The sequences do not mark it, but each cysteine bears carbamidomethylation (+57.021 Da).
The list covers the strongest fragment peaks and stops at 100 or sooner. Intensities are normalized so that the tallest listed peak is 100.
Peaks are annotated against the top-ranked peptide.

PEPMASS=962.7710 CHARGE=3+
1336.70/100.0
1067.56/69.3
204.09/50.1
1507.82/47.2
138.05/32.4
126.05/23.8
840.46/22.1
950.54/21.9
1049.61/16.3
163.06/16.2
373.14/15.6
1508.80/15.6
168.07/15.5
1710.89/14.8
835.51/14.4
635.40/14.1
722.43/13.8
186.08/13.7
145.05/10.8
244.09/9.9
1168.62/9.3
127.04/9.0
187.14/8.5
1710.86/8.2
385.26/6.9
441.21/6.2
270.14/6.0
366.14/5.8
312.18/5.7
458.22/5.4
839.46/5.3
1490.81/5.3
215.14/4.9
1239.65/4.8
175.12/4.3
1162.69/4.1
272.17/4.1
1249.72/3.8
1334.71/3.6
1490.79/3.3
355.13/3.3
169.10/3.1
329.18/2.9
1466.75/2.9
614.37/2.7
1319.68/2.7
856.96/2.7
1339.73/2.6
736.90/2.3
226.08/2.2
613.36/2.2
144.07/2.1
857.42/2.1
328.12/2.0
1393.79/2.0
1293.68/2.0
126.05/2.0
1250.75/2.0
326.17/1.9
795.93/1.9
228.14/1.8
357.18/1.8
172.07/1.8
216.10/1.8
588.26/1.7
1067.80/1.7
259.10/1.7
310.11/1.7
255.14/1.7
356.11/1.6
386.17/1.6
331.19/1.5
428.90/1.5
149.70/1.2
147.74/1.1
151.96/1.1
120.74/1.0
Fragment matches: 175.12 [y1 +R], 312.18 [y2 +H], 635.40 [y5 +PLI], 722.43 [y6 +S], 835.51 [y7 +L], 950.54 [y8 +D], 1049.61 [y9 +V], 1162.69 [y10 +I], 1249.72 [y11 +S], 1393.79 [y13 +GS], 172.07 [b2 +NG], 328.12 [b4-H2O], 441.21 [b5-H2O], 138.05 [ox HexNAc fragment], 144.07 [ox HexNAc fragment], 168.07 [ox HexNAc-2H2O], 186.08 [ox HexNAc-H2O], 204.09 [ox HexNAc], 366.14 [ox HexHexNAc], 1507.82 [Y0], 1710.89 [Y1]
Leading candidate: N[+1378.4757]GSSIVDLSPLIHR
Reliability: good
Other possibilities: n/a
Molecular formula: C117H196N22O61; Calculated monoisotopic mass: 2885.2911 Da; Precursor error: +0.0 ppm

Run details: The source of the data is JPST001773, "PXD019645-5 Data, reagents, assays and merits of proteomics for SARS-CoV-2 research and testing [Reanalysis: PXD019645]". Cleaved with trypsin. What were the spectra measured on? Orbitrap Fusion Lumos.